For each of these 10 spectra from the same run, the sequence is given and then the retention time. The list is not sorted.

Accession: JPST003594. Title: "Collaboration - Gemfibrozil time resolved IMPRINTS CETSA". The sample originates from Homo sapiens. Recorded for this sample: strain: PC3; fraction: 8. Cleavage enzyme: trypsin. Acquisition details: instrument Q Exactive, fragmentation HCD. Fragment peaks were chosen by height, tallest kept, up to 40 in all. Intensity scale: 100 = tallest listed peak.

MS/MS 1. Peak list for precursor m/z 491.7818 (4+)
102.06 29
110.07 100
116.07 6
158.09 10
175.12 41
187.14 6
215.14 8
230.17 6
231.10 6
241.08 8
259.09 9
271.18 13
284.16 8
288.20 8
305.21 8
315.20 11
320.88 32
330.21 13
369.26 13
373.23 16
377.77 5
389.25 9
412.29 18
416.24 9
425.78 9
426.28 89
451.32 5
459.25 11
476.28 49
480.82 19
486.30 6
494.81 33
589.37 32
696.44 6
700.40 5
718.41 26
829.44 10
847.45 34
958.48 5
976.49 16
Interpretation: [TMTpro]-K[TMTpro]NHEEEISTLR
Chance of being right: 99%
Ions assigned:
102.06 29 imm. E
110.07 100 imm. H
116.07 6 unknown
158.09 10 y1-NH3+
175.12 41 y1+
187.14 6 internal TL-CO
215.14 8 internal TL
230.17 6 unknown
231.10 6 internal EE-CO
241.08 8 internal EE-H2O
259.09 9 internal EE
271.18 13 y2-NH3+
284.16 8 unknown
288.20 8 y2+
305.21 8 tag ion
315.20 11 unknown
320.88 32 unknown
330.21 13 b3+++
369.26 13 b1++
373.23 16 b4+++
377.77 5 unknown
389.25 9 y3+
412.29 18 unknown
416.24 9 b5+++
425.78 9 unknown
426.28 89 b2++
451.32 5 unknown
459.25 11 b6+++
476.28 49 y4+
480.82 19 unknown
486.30 6 b3-NH3++
494.81 33 b3++
589.37 32 y5+
696.44 6 unknown
700.40 5 y6-H2O+
718.41 26 y6+
829.44 10 y7-H2O+
847.45 34 y7+
958.48 5 y8-H2O+
976.49 16 y8+
RT: 29.5 min

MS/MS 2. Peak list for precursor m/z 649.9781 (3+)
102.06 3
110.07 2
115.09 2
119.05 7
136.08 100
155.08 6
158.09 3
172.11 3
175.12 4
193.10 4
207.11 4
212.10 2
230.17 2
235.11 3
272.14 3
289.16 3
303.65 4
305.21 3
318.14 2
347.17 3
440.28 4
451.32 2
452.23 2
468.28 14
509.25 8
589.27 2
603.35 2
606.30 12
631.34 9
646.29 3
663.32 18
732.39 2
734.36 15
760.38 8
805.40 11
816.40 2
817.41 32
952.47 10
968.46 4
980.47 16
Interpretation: [TMTpro]-YYEGYYAAGPGYGGR
Chance of being right: 99%
Ions assigned:
102.06 3 imm. E
110.07 2 unknown
115.09 2 unknown
119.05 7 unknown
136.08 100 imm. Y
155.08 6 internal GP
158.09 3 y1-NH3+
172.11 3 unknown
175.12 4 y1+
193.10 4 unknown
207.11 4 internal YA-CO
212.10 2 internal GPG
230.17 2 unknown
235.11 3 internal YA
272.14 3 y3-NH3+
289.16 3 y3+
303.65 4 y6++
305.21 3 tag ion
318.14 2 internal PGY
347.17 3 unknown
440.28 4 a1+
451.32 2 unknown
452.23 2 y4+
468.28 14 b1+
509.25 8 y5+
589.27 2 y6-NH3+
603.35 2 a2+
606.30 12 y6+
631.34 9 b2+
646.29 3 y7-NH3+
663.32 18 y7+
732.39 2 a3+
734.36 15 y8+
760.38 8 b3+
805.40 11 y9+
816.40 2 unknown
817.41 32 b4+
952.47 10 a5+
968.46 4 y10+
980.47 16 b5+
RT: 47.1 min

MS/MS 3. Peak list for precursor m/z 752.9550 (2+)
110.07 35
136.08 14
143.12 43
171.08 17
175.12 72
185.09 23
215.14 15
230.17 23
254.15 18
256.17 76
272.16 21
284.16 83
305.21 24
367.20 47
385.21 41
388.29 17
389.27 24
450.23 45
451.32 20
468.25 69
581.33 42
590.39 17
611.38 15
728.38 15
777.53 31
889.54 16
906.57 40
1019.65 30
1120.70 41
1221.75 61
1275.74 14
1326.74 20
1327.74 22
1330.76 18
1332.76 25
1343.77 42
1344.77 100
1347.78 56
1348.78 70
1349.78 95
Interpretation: [Acetyl]-AGITTIEAVK[TMTpro]R
Chance of being right: 99%
Ions assigned:
110.07 35 unknown
136.08 14 unknown
143.12 43 unknown
171.08 17 b2+
175.12 72 y1+
185.09 23 unknown
215.14 15 internal IT
230.17 23 unknown
254.15 18 internal GIT-H2O
256.17 76 a3+
272.16 21 internal GIT
284.16 83 b3+
305.21 24 tag ion
367.20 47 b4-H2O+
385.21 41 b4+
388.29 17 unknown
389.27 24 unknown
450.23 45 unknown
451.32 20 unknown
468.25 69 b5-H2O+
581.33 42 b6-H2O+
590.39 17 y2-NH3+
611.38 15 y8++
728.38 15 b7+
777.53 31 y4+
889.54 16 y5-NH3+
906.57 40 y5+
1019.65 30 y6+
1120.70 41 y7+
1221.75 61 y8+
1275.74 14 unknown
1326.74 20 unknown
1327.74 22 unknown
1330.76 18 unknown
1332.76 25 unknown
1343.77 42 unknown
1344.77 100 unknown
1347.78 56 unknown
1348.78 70 unknown
1349.78 95 unknown
RT: 49.5 min

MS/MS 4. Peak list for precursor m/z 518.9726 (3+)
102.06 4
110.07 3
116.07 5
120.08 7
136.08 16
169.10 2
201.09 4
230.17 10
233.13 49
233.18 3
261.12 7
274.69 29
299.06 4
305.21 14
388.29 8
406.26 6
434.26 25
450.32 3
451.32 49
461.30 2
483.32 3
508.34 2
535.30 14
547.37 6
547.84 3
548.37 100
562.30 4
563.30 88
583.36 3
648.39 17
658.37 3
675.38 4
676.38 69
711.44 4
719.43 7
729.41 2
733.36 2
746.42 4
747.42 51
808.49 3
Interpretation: [TMTpro]-EELAPYPK[TMTpro]
Chance of being right: 99%
Ions assigned:
102.06 4 imm. E
110.07 3 unknown
116.07 5 unknown
120.08 7 unknown
136.08 16 imm. Y
169.10 2 internal AP
201.09 4 unknown
230.17 10 unknown
233.13 49 internal PY-CO
233.18 3 unknown
261.12 7 internal PY
274.69 29 y2++
299.06 4 unknown
305.21 14 tag ion
388.29 8 unknown
406.26 6 a1+
434.26 25 b1+
450.32 3 unknown
451.32 49 y1+
461.30 2 unknown
483.32 3 unknown
508.34 2 unknown
535.30 14 a2+
547.37 6 unknown
547.84 3 unknown
548.37 100 y2+
562.30 4 unknown
563.30 88 b2+
583.36 3 unknown
648.39 17 a3+
658.37 3 b3-H2O+
675.38 4 unknown
676.38 69 b3+
711.44 4 y3+
719.43 7 a4+
729.41 2 b4-H2O+
733.36 2 unknown
746.42 4 unknown
747.42 51 b4+
808.49 3 y4+
RT: 45.7 min

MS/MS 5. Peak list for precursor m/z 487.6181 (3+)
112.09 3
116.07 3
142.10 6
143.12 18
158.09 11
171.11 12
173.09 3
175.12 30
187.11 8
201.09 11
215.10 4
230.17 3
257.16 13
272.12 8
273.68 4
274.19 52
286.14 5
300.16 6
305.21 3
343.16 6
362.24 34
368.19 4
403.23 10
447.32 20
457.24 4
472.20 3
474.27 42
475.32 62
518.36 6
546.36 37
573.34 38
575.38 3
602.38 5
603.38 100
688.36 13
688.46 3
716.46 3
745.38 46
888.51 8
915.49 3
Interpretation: [TMTpro]-GLAGLGDVAEVR
Chance of being right: 99%
Ions assigned:
112.09 3 imm. R-NH3
116.07 3 unknown
142.10 6 unknown
143.12 18 internal GL-CO
158.09 11 y1-NH3+
171.11 12 internal GL
173.09 3 internal AE-CO
175.12 30 y1+
187.11 8 internal DV-CO
201.09 11 internal AE
215.10 4 internal DV
230.17 3 unknown
257.16 13 y2-NH3+
272.12 8 internal GDV
273.68 4 unknown
274.19 52 y2+
286.14 5 internal LGD
300.16 6 internal VAE
305.21 3 tag ion
343.16 6 internal GLGD
362.24 34 b1+
368.19 4 unknown
403.23 10 y3+
447.32 20 a2+
457.24 4 y4-NH3+
472.20 3 unknown
474.27 42 y4+
475.32 62 b2+
518.36 6 a3+
546.36 37 b3+
573.34 38 y5+
575.38 3 a4+
602.38 5 unknown
603.38 100 b4+
688.36 13 y6+
688.46 3 a5+
716.46 3 b5+
745.38 46 y7+
888.51 8 b7+
915.49 3 y9+
RT: 51.8 min

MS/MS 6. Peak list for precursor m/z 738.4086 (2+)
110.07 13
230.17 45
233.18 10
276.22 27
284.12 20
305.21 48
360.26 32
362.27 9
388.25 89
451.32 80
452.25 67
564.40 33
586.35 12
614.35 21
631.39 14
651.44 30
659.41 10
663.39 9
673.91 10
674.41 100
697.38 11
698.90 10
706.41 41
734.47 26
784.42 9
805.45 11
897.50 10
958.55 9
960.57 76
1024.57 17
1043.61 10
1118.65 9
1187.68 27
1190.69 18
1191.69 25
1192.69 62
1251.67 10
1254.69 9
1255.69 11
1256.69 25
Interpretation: [TMTpro]-M[Oxidation]PEM[Oxidation]SIK[TMTpro]
Chance of being right: 99%
Ions assigned:
110.07 13 unknown
230.17 45 unknown
233.18 10 unknown
276.22 27 unknown
284.12 20 unknown
305.21 48 tag ion
360.26 32 unknown
362.27 9 unknown
388.25 89 unknown
451.32 80 y1+
452.25 67 b1+
564.40 33 y2+
586.35 12 unknown
614.35 21 b3-CH4SO+
631.39 14 unknown
651.44 30 y3+
659.41 10 unknown
663.39 9 unknown
673.91 10 unknown
674.41 100 unknown
697.38 11 unknown
698.90 10 unknown
706.41 41 prec-CH4SO++
734.47 26 y4-CH4SO+
784.42 9 unknown
805.45 11 unknown
897.50 10 unknown
958.55 9 unknown
960.57 76 y6-CH4SO+
1024.57 17 y6+
1043.61 10 unknown
1118.65 9 unknown
1187.68 27 unknown
1190.69 18 unknown
1191.69 25 unknown
1192.69 62 unknown
1251.67 10 unknown
1254.69 9 unknown
1255.69 11 unknown
1256.69 25 unknown
RT: 35.6 min

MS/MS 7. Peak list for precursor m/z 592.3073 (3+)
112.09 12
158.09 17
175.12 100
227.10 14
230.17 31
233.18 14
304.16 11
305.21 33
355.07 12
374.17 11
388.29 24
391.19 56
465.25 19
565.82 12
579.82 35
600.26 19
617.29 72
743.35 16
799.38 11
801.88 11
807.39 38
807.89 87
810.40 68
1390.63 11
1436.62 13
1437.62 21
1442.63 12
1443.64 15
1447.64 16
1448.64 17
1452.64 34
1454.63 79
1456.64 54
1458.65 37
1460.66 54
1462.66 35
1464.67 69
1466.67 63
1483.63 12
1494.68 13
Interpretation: [TMTpro]-C[Carbamidomethyl]C[Carbamidomethyl]TK[TMTpro]PESER
Chance of being right: 99%
Ions assigned:
112.09 12 imm. R-NH3
158.09 17 y1-NH3+
175.12 100 y1+
227.10 14 unknown
230.17 31 unknown
233.18 14 unknown
304.16 11 y2+
305.21 33 tag ion
355.07 12 unknown
374.17 11 y3-NH3+
388.29 24 unknown
391.19 56 y3+
465.25 19 b1+
565.82 12 unknown
579.82 35 b4++
600.26 19 y5-NH3+
617.29 72 y5+
743.35 16 unknown
799.38 11 unknown
801.88 11 unknown
807.39 38 unknown
807.89 87 unknown
810.40 68 unknown
1390.63 11 unknown
1436.62 13 unknown
1437.62 21 unknown
1442.63 12 unknown
1443.64 15 unknown
1447.64 16 unknown
1448.64 17 unknown
1452.64 34 unknown
1454.63 79 unknown
1456.64 54 unknown
1458.65 37 unknown
1460.66 54 unknown
1462.66 35 unknown
1464.67 69 unknown
1466.67 63 unknown
1483.63 12 unknown
1494.68 13 unknown
RT: 24.3 min

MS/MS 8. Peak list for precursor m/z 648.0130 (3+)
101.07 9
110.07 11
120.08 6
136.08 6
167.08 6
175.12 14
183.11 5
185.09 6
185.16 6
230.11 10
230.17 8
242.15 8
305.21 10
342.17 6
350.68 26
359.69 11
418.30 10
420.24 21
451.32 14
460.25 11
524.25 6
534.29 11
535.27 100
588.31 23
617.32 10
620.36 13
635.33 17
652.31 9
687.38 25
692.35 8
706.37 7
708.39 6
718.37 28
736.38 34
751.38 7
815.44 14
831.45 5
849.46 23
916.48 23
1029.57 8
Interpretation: [TMTpro]-DNTTLLTQVQTTM[Oxidation]R
Chance of being right: 99%
Ions assigned:
101.07 9 imm. Q
110.07 11 unknown
120.08 6 unknown
136.08 6 unknown
167.08 6 unknown
175.12 14 y1+
183.11 5 unknown
185.09 6 unknown
185.16 6 unknown
230.11 10 unknown
230.17 8 unknown
242.15 8 unknown
305.21 10 tag ion
342.17 6 unknown
350.68 26 unknown
359.69 11 unknown
418.30 10 unknown
420.24 21 b1+
451.32 14 unknown
460.25 11 y4-CH4SO+
524.25 6 y4+
534.29 11 b2+
535.27 100 unknown
588.31 23 y5-CH4SO+
617.32 10 b3-H2O+
620.36 13 unknown
635.33 17 b3+
652.31 9 y5+
687.38 25 y6-CH4SO+
692.35 8 unknown
706.37 7 unknown
708.39 6 a4+
718.37 28 b4-H2O+
736.38 34 b4+
751.38 7 y6+
815.44 14 y7-CH4SO+
831.45 5 b5-H2O+
849.46 23 b5+
916.48 23 y8-CH4SO+
1029.57 8 y9-CH4SO+
RT: 46.4 min

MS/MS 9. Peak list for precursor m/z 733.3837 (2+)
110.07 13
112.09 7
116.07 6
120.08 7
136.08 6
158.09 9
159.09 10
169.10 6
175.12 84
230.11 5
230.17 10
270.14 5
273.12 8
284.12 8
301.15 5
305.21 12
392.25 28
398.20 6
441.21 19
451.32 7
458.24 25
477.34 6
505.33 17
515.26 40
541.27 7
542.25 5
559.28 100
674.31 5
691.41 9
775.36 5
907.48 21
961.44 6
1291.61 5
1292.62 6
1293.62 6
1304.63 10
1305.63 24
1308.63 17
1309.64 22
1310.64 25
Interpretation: [TMTpro]-SIWTDTPADR
Chance of being right: 99%
Ions assigned:
110.07 13 unknown
112.09 7 imm. R-NH3
116.07 6 unknown
120.08 7 unknown
136.08 6 unknown
158.09 9 y1-NH3+
159.09 10 imm. W
169.10 6 internal PA
175.12 84 y1+
230.11 5 unknown
230.17 10 unknown
270.14 5 internal TPA
273.12 8 y2-NH3+
284.12 8 internal PAD
301.15 5 unknown
305.21 12 tag ion
392.25 28 b1+
398.20 6 unknown
441.21 19 y4-NH3+
451.32 7 unknown
458.24 25 y4+
477.34 6 a2+
505.33 17 b2+
515.26 40 unknown
541.27 7 y5-H2O+
542.25 5 y5-NH3+
559.28 100 y5+
674.31 5 y6+
691.41 9 b3+
775.36 5 y7+
907.48 21 b5+
961.44 6 y8+
1291.61 5 unknown
1292.62 6 unknown
1293.62 6 unknown
1304.63 10 unknown
1305.63 24 unknown
1308.63 17 unknown
1309.64 22 unknown
1310.64 25 unknown
RT: 46.1 min

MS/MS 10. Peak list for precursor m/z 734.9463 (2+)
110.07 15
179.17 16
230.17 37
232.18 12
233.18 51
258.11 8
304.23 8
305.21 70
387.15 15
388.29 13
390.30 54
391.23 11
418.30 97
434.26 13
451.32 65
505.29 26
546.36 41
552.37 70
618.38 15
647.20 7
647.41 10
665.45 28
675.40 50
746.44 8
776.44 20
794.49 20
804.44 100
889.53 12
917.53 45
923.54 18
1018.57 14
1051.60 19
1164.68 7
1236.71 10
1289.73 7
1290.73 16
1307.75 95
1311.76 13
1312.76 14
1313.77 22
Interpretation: [TMTpro]-LQEEITK[TMTpro]
Chance of being right: 95%
Ions assigned:
110.07 15 unknown
179.17 16 unknown
230.17 37 unknown
232.18 12 unknown
233.18 51 unknown
258.11 8 internal QE
304.23 8 unknown
305.21 70 tag ion
387.15 15 internal QEE
388.29 13 unknown
390.30 54 a1+
391.23 11 unknown
418.30 97 b1+
434.26 13 unknown
451.32 65 y1+
505.29 26 unknown
546.36 41 b2+
552.37 70 y2+
618.38 15 unknown
647.20 7 unknown
647.41 10 a3+
665.45 28 y3+
675.40 50 b3+
746.44 8 unknown
776.44 20 unknown
794.49 20 y4+
804.44 100 b4+
889.53 12 a5+
917.53 45 b5+
923.54 18 y5+
1018.57 14 b6+
1051.60 19 y6+
1164.68 7 unknown
1236.71 10 unknown
1289.73 7 unknown
1290.73 16 unknown
1307.75 95 unknown
1311.76 13 unknown
1312.76 14 unknown
1313.77 22 unknown
RT: 44.6 min